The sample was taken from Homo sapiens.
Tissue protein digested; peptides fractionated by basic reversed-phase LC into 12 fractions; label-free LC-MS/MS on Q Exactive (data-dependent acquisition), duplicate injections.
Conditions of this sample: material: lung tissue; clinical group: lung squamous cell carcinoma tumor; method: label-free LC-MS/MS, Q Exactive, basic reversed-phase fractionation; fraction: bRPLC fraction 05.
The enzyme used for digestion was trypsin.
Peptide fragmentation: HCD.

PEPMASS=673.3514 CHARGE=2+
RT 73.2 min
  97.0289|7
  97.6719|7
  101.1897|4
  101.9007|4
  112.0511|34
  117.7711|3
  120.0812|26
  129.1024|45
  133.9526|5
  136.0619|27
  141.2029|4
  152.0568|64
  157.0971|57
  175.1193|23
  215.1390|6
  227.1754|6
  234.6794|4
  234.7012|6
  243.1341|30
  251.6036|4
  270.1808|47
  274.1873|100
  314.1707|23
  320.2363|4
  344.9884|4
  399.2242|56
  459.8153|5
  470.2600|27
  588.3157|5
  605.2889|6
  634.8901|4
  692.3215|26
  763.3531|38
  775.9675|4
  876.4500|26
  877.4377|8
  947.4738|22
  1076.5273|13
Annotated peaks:
mz,ion
175.12,y1 +R
274.19,y2 +V
605.29,y5 +SED
692.32,y6 +S
763.35,y7 +A
876.45,y8 +L
947.47,y9 +A
1076.53,y10 +E
157.10,b1 +[Carbamyl]-I
270.18,b2 +L
399.22,b3 +E
470.26,b4 +A
129.10,a1
215.14,internal LE-CO
243.13,internal LE
314.17,internal LEA
Rank 1: [Carbamyl]-ILEALASSEDVR - very strong, 99%
Chemical formula: C56H96N16O22
Intensity explained: 70%
Protein: Leucyl-cystinyl aminopeptidase (LNPEP, Q9UIQ6)
Protein positions: 893-904
Taxon: Homo sapiens
Measured neutral mass: 1344.688 Da
Order not shown by the fragments: S8-D10